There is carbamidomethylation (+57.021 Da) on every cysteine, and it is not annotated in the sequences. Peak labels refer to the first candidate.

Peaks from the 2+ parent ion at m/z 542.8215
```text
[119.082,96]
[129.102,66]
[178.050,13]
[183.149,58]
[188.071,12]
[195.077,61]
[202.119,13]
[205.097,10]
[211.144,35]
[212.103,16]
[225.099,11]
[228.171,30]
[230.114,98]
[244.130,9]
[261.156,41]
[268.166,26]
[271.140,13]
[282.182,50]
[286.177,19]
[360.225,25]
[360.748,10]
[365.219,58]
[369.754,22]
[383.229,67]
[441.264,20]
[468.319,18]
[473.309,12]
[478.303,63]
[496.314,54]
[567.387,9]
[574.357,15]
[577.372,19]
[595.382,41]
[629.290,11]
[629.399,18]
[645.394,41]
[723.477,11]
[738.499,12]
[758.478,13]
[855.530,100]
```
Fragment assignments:
- 202.119: a2
- 212.103: b2-H2O
- 230.114: b2
- 244.130: y2-NH3
- 261.156: y2
- 268.166: int(IAT-H2O)
- 282.182: int(PIA)
- 286.177: int(IAT)
- 360.225: y3
- 383.229: int(PIAT)
- 473.309: y4
- 496.314: int(PIATI)
- 574.357: y5
- 595.382: int(PIATIV)
- 645.394: y6
- 758.478: y7
- 855.530: y8
Assignment: TQPIATIVKN
Confidence: 0.99
Modified residues: none
Precursor error: -0.3 ppm
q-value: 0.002
Peptide ends: one end was not made by the enzyme

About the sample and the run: Sample: Caenorhabditis elegans. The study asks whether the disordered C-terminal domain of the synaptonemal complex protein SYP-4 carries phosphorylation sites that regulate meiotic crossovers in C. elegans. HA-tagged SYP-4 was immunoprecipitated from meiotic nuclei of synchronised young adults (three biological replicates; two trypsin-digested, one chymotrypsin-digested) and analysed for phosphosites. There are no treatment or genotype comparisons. Experimental condition: strain: syp-4::ha(ie29); gfp::cosa-1(meIs8); genotype: HA-tagged SYP-4, GFP-tagged COSA-1; material: meiotic nuclei from germline; time: young adult (48 hours after L1); medium: peptone-enriched nematode growth medium with E. coli OP50; treatment: bait: anti-HA antibody (SYP-4::HA); extract: anti-HA immunoprecipitation, in-gel digestion. Protein cleavage by chymotrypsin.